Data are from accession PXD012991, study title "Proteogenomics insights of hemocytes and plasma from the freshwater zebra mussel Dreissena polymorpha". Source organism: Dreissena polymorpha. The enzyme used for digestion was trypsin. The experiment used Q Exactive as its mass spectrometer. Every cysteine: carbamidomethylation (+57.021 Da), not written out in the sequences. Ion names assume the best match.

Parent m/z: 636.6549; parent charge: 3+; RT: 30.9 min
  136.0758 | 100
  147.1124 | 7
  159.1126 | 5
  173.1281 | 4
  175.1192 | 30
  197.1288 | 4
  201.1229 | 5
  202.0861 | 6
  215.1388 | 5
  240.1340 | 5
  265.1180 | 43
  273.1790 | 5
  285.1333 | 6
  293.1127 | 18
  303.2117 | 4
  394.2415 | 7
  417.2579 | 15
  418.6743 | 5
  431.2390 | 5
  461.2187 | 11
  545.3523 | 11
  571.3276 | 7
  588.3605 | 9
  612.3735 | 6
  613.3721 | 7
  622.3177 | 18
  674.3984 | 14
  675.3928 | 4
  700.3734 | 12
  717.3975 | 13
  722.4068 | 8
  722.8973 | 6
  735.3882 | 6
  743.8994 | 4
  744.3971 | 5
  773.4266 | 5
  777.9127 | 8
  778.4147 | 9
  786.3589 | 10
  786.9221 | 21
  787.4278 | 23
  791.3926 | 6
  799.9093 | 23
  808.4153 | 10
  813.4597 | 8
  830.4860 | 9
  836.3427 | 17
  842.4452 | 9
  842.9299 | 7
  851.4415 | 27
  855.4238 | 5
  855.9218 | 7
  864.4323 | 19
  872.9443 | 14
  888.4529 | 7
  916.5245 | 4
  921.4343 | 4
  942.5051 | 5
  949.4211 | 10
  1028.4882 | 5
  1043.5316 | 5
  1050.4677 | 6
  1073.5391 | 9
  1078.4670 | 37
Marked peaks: -
Best match: no reliable match